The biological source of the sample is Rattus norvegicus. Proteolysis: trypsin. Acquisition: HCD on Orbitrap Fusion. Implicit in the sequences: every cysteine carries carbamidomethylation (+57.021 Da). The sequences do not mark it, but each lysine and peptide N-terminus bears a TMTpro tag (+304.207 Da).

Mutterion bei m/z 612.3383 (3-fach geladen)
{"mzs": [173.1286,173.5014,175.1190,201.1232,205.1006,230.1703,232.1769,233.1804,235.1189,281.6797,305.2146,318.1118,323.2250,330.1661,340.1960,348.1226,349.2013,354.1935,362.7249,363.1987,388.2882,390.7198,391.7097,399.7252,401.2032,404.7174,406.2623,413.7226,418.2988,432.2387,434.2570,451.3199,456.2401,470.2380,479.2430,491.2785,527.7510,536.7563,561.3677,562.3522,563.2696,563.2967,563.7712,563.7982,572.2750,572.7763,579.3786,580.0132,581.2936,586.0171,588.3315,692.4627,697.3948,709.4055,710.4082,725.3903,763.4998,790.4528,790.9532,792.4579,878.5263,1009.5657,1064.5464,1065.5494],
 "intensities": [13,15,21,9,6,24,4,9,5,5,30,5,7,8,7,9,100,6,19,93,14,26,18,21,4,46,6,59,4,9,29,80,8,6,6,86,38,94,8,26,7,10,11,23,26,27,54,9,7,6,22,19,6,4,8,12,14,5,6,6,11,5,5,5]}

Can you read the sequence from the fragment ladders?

Neutral precursor mass: 1833.993 Da, from m/z 612.3383 at charge 3+.

y-ion ladder, read starting at the C-terminus, from H2O plus a proton (19.018):
y1 451.3199: +432.3021 = K(+304.21)
y2 579.3786: +128.0587 = Q
y3 692.4627: +113.0841 = L/I
y4 763.4998: +71.0371 = A
y5 878.5263: +115.0265 = D
y6 1009.5657: +131.0394 = M
Remainder from the last y ion to MH+: 825.43 = residues left unassigned

b ladder from the N-terminus, baseline proton = 1.007:
b1 434.2570: +433.2497 = E with the terminal +304.21
b2 491.2785: +57.0215 = G
b3 588.3315: +97.0530 = P
b4 725.3903: +137.0588 = H

Given the precursor mass, the b ion at 725.3903 and the y ion at 1009.5657 break bonds that are 101.05 apart: T

The peptide that matches is EGPHTMDAIQK, with a calculated mass of 1833.990 Da. Telling L from I takes more than these masses.

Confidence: secure
Fragment annotation:
mz,ion
451.32,y1
579.38,y2
692.46,y3
763.50,y4
878.53,y5
1009.57,y6
434.26,b1
491.28,b2
588.33,b3
725.39,b4
363.20,b4++
413.72,b5++
479.24,b6++
536.76,b7++
572.28,b8++
561.37,y2-H2O
562.35,y2-NH3
281.68,y2-NH3++
354.19,b4-H2O++
404.72,b5-H2O++
470.24,b6-H2O++
527.75,b7-H2O++
563.27,b8-H2O++
406.26,a1
697.39,a4
235.12,internal-PH
318.11,internal-MDA
348.12,internal-TMD
305.21,intact tag
572.78,b8++ isotope